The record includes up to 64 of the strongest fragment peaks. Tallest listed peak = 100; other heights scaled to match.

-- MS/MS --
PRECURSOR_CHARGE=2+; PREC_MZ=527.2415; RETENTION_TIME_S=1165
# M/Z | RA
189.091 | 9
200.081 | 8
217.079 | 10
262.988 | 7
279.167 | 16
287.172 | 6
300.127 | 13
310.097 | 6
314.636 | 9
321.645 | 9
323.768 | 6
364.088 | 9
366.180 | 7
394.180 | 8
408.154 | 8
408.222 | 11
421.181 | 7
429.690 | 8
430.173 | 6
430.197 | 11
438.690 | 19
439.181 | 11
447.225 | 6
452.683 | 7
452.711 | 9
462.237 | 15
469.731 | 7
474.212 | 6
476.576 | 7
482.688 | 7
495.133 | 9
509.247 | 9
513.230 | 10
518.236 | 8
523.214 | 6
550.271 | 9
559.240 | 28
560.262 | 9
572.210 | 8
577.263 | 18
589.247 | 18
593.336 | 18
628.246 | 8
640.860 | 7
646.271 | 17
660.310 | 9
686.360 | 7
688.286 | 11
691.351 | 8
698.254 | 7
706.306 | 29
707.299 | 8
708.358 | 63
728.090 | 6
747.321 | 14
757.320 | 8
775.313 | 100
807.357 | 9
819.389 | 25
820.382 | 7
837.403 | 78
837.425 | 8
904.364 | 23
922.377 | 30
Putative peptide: DTEDKGEFL
Reliability: 99%
Mods: none | Theoretical neutral mass: 1052.4662 Da | Bond coverage: 8 of 8 | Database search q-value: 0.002 | Protein match: Fibrinogen alpha chain (Fga, E9PV24) | Protein positions: 21-29
Fragment annotation:
189.091 → a2
217.079 → b2
279.167 → y2
314.636 → b6-H2O++
430.197 → internal-EDKG
447.225 → y4-H2O
452.683 → b8-H2O++
462.237 → internal-KGEF
469.731 → y8++
518.236 → parent-H2O++
572.210 → b5-NH3
589.247 → b5
593.336 → y5
628.246 → b6-H2O
646.271 → b6
708.358 → y6
747.321 → a7
775.313 → b7
819.389 → y7-H2O
820.382 → y7-NH3
837.403 → y7
904.364 → b8-H2O
922.377 → b8

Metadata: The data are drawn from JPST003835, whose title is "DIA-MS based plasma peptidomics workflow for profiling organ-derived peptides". Material from Mus musculus was analysed. Sample details: material: plasma; extract: endogenous peptide extract. The workflow contained no protease digestion step. The data come from timsTOF HT.